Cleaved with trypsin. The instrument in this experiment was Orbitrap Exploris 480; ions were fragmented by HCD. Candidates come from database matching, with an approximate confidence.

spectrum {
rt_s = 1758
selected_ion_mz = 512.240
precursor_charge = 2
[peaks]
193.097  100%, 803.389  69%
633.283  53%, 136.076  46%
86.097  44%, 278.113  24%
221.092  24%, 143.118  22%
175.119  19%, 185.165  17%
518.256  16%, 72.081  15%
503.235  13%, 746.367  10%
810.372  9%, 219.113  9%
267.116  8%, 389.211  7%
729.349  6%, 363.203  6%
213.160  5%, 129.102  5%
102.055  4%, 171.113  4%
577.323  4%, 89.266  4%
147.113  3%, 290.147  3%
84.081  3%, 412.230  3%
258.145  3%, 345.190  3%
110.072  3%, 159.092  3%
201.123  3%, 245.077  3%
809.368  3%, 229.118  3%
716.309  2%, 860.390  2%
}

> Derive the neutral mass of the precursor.
Result 1022.465 Da; calc: (m/z − 1.00728) × 2.

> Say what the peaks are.
y1 175.119 | y2 290.147 | y4 518.256 | y5 633.283 | y6 746.367 | b2 278.113 | a3 363.203 | prec-H2O 2+ 503.235 | internal-ID-CO 201.123 | internal-ID 229.118 | Imm-L/I 86.097 | Imm-Y 136.076

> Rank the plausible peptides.
NYIDDLDR
Estimated confidence: near certain

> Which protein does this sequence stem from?
ImmA/IrrE family metallo-endopeptidase (DI616_10170, A0A533I6I1), residues 162 to 169.

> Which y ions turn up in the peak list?
y1, y2, y4, y5 and y6.